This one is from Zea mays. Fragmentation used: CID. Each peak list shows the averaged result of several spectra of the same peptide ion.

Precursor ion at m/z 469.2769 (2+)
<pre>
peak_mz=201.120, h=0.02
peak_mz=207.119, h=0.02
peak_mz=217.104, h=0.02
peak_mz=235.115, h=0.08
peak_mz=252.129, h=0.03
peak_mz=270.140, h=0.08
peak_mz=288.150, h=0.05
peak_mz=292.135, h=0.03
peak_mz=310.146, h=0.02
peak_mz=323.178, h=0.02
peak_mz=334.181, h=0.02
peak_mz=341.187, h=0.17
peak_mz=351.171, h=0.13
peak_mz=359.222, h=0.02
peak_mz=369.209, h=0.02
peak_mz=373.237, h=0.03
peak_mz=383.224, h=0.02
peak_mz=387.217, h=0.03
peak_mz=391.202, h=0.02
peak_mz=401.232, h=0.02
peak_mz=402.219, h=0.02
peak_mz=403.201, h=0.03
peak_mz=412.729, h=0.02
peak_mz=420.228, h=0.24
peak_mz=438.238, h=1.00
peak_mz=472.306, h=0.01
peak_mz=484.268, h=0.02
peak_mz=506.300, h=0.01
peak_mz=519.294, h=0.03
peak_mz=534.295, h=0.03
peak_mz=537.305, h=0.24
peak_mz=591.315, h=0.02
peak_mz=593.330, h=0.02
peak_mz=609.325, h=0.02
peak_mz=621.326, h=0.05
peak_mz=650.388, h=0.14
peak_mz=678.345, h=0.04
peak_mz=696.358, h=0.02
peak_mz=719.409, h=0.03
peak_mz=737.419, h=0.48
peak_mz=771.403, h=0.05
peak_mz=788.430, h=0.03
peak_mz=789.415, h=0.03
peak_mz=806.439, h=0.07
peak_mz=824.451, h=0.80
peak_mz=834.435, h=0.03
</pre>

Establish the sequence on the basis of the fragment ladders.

The precursor's neutral mass is 936.539 Da, given m/z 469.2769 and charge 2+.

From the C-terminus, the y series, with water plus one proton (19.018) as its origin:
y? 341.187: +322.169 = unidentified residues
y? 438.238: +97.051 = P
y? 537.305: +99.067 = V
y? 650.388: +113.083 = L/I
y? 737.419: +87.031 = S
y? 824.451: +87.032 = S
Delta (MH+ - last y): 113.10 = L/I

b-ion series, N-terminus onward, starting at 1.007 (a proton):
b2 201.120: +200.113 = a gap, perhaps L/I + S, or T + V
b3 288.150: +87.030 = S
b4 401.232: +113.082 = L/I

From these steps alone: LSSLVP{322.169}. Mass does not tell L from I, so L stands for either.

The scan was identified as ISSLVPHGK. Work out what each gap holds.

HGK weighs 322.175, for the gap of 322.169.
Calculated mass 936.539 Da; observed 936.539 Da.

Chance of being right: 99%
Ions assigned:
341.187 → y3
438.238 → y4
537.305 → y5
650.388 → y6
737.419 → y7
369.209 → y7 2+
824.451 → y8
412.729 → y8 2+
201.120 → b2
288.150 → b3
401.232 → b4
323.178 → y3-H2O
420.228 → y4-H2O
719.409 → y7-H2O
806.439 → y8-H2O
270.140 → b3-H2O
383.224 → b4-H2O
387.217 → b8-H2O 2+
373.237 → a4
207.119 → int PH-CO
235.115 → int PH
292.135 → int PHG
334.181 → int VPH
391.202 → int VPHG